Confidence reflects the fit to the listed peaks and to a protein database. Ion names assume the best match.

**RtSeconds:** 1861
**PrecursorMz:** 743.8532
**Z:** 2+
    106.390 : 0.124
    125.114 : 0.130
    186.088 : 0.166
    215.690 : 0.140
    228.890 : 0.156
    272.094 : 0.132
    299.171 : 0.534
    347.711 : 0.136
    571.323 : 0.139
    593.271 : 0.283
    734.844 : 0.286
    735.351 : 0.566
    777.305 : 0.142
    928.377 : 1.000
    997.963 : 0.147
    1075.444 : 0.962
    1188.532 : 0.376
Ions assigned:
y5 593.271
y8 +GYD 928.377
y9 +F 1075.444
y10 +L 1188.532
b2 +QG 186.088
b3 +L 299.171
precursor-H2O++ 734.844
precursor-NH3++ 735.351
Candidate peptides:
  QGLLFGYDSMEAR, 0.90
Molecular formula: C65H99N17O21S
Mass error: -0.2 ppm
Backbone bonds with an ion: 5 of 12
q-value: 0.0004
Protein's organism: Eubacterium maltosivorans

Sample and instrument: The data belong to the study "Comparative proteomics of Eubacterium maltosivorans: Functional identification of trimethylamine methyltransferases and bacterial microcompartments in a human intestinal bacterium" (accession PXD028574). This one is from Eubacterium maltosivorans. Experimental condition: material: cells; medium: basal medium with 2.5 g/L peptone and 2.5 g/L yeast extract; treatment: betaine; dose: 20 mM; time: late exponential phase. Protease: trypsin. Instrument: Orbitrap Exploris 480; fragmentation: HCD.